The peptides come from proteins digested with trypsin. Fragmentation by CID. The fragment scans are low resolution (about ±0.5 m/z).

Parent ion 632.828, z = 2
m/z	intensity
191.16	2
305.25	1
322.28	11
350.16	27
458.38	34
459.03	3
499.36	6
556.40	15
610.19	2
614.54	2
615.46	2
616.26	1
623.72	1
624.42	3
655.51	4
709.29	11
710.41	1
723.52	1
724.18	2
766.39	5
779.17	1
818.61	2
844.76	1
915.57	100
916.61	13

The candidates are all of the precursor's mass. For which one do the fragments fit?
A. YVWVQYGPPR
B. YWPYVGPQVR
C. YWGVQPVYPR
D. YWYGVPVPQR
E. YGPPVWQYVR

B. Matched ions (b and y): 0 for A, 10 for B, 3 for C, 5 for D and 0 for E.

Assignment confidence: 99%
Explained peaks: 322.28 [a2] | 350.16 [b2] | 458.38 [y8 2+] | 499.36 [y4] | 556.40 [y5] | 610.19 [b4] | 655.51 [y6] | 709.29 [b5] | 710.41 [b5 M+1] | 766.39 [b6] | 818.61 [y7] | 915.57 [y8] | 916.61 [y8 M+1]